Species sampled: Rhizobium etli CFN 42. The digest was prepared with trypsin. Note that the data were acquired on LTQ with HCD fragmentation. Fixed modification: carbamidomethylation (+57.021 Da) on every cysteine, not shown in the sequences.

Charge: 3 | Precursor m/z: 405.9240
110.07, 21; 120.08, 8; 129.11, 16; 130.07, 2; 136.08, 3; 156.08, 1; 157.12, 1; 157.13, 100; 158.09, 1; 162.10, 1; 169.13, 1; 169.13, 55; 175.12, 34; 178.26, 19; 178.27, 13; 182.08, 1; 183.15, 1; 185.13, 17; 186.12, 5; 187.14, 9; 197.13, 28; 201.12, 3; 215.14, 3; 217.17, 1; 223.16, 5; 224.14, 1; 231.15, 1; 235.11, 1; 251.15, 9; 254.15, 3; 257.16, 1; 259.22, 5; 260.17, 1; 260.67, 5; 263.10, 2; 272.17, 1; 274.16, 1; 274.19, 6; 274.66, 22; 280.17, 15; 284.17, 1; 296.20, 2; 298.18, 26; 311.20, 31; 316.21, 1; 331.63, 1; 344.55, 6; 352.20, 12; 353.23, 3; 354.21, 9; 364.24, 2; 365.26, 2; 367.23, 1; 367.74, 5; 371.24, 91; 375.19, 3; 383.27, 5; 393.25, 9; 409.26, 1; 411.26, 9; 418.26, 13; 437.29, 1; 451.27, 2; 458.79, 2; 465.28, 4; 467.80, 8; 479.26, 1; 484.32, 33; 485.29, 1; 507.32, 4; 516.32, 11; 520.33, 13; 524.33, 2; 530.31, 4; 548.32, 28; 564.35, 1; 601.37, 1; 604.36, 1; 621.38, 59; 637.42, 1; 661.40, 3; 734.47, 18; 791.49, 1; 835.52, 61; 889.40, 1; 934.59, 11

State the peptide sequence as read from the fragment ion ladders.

Precursor m/z 405.9240, charge 3+, neutral mass 1214.750 Da.

The y series is read from the C-terminus and starts from water plus a proton (19.018):
y1 175.12: +156.10 = R
y2 274.19: +99.07 = V
y3 371.24: +97.05 = P
y4 484.32: +113.08 = L/I
y5 621.38: +137.06 = H
y6 734.47: +113.09 = L/I
y7 835.52: +101.05 = T
y8 934.59: +99.07 = V
Taking the last y ion from MH+ leaves 281.17 = a stretch of undetermined residues

Result: <gap 281.17>VTLHLPVR, incomplete where a mass is shown. Mass does not tell L from I, so L stands for either.

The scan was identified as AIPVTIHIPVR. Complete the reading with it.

281.17 = AIP (calculated 281.174)
Total: 1214.750 Da calculated, 1214.750 Da from the precursor.

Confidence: confident
Peak assignments: immonium H = 110.07, a2 = 157.13, y1-NH3 = 158.09, internal-PV-CO = 169.13, y1 = 175.12, b2 = 185.13, y3^2+ = 186.12, internal-TI-CO = 187.14, internal-PV = 197.13, internal-VT = 201.12, internal-TI = 215.14, internal-IH-CO = 223.16, internal-IH = 251.15, y2-NH3 = 257.16, y2 = 274.19, internal-PVT-H2O = 280.17, internal-PVT = 298.18, y5^2+ = 311.20, y9^3+ = 344.55, internal-TIH = 352.20, y3-H2O = 353.23, y3-NH3 = 354.21, internal-IHI = 364.24, y6^2+ = 367.74, y3 = 371.24, y7-H2O^2+ = 409.26, internal-IPVT = 411.26, y7^2+ = 418.26, internal-VTIH = 451.27, y8-H2O^2+ = 458.79, internal-TIHI = 465.28, y8^2+ = 467.80, y4 = 484.32, y9-H2O^2+ = 507.32, y9^2+ = 516.32, internal-PVTIH = 548.32, y10-NH3^2+ = 564.35, y5-NH3 = 604.36, y5 = 621.38, internal-PVTIHI = 661.40, y6 = 734.47, y7 = 835.52, y8 = 934.59